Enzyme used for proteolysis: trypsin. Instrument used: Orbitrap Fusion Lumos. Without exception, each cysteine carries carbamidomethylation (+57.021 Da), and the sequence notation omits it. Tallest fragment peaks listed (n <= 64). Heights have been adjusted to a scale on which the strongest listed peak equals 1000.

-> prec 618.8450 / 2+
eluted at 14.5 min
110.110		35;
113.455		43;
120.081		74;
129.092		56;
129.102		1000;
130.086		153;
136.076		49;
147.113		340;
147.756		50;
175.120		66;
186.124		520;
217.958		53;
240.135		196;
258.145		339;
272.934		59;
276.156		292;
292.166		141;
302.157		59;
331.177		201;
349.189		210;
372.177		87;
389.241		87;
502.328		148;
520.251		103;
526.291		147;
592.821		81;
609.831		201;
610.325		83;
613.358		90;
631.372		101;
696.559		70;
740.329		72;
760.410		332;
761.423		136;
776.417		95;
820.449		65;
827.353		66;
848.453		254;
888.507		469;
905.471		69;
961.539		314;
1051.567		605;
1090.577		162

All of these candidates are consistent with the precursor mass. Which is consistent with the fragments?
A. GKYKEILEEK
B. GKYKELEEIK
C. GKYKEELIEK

C (GKYKEELIEK). How many b and y ions does each candidate match? 11 for A, 11 for B and 14 for C.

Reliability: near certain
Annotation: y1-H2O 129.102, y1-NH3 130.086, Imm-Y 136.076, y1 147.113, b2 186.124, y2-H2O 258.145, y2 276.156, internal-KY 292.166, b3-H2O 331.177, b3 349.189, internal-EEL 372.177, y3 389.241, y4 502.328, y8(2+) 526.291, y5-H2O 613.358, y5 631.372, y6 760.410, b7 848.453, y7 888.507, b8 961.539, y8 1051.567, b9 1090.577